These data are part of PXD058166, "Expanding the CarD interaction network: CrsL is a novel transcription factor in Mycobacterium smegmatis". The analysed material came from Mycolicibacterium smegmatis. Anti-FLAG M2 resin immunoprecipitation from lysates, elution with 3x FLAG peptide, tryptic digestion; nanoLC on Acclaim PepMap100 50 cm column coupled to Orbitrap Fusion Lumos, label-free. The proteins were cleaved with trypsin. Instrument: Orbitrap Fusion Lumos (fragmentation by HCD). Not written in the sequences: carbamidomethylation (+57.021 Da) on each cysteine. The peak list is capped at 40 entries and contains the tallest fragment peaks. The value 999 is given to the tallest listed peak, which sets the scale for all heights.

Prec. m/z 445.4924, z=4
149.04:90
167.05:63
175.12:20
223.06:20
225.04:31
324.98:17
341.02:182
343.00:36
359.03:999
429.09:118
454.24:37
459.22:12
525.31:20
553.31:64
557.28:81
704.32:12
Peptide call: RPAEVIPVGRPWMDR [probable, 90%]
Calculated monoisotopic mass: 1777.9410 Da | Intensity explained: 14% | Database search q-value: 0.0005 | Observed mass: 1777.940 Da
Ions assigned: [(175.12, "y1"), (454.24, "b4"), (459.22, "y7 2+"), (525.31, "a5"), (553.31, "b5"), (557.28, "y9 2+"), (704.32, "y5")]